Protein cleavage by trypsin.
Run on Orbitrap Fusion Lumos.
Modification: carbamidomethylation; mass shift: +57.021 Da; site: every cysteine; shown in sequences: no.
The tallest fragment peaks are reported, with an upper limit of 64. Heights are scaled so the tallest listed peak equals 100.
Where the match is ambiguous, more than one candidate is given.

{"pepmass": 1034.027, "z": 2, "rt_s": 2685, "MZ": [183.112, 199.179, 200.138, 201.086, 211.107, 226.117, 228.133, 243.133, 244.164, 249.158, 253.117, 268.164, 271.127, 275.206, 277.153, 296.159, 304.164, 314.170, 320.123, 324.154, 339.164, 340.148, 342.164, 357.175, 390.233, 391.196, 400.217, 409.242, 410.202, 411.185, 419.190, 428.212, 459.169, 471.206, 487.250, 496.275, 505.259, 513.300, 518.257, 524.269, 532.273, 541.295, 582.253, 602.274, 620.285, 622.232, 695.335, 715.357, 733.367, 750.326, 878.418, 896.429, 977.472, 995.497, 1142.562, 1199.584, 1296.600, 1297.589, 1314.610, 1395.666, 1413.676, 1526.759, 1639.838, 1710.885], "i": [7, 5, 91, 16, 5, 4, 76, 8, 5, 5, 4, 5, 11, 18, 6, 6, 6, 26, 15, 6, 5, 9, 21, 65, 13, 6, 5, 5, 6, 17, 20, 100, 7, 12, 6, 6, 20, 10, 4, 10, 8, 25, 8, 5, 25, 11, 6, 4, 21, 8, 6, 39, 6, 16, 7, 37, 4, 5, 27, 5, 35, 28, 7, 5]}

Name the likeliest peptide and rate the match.
NIEAIIVDGFVYLDDDKK
Estimated probability: 99%
Alternatives: none

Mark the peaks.
428.212 b4; 200.138 a2; 228.133 b2; 357.175 b3; 896.429 y7; 1199.584 y10; 1413.676 y12; 1526.759 y13; 1314.610 y11; 314.170 internal IEA; 541.295 b5; 620.285 y5; 733.367 y6; 505.259 y4; 419.190 internal VDGF; 275.206 y2; 411.185 b4-17; 995.497 y8; 201.086 internal EA; 320.123 internal DGF; 390.233 y3; 524.269 b5-17; 513.300 a5; 340.148 b3-17; 243.133 internal IE; 1142.562 y9; 459.169 internal LDDD; 1639.838 y14; 277.153 internal YL; 878.418 y7-18; 487.250 y4-18; 410.202 b4-18; 296.159 internal IEA-18; 304.164 internal GFV; 1710.885 y15; 400.217 a4; 1395.666 y12-18; 249.158 internal YL-28; 602.274 y5-18; 339.164 b3-18; 1297.589 y11-17; 211.107 b2-17; 715.357 y6-18; 1296.600 y11-18

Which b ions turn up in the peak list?
b2, b3, b4 and b5.

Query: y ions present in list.
y2, y3, y4, y5, y6, y7, y8, y9, y10, y11, y12, y13, y14 and y15.

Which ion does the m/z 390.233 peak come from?
Identity of m/z 390.233: y3 - the last 3 residues (DKK), charge 1+.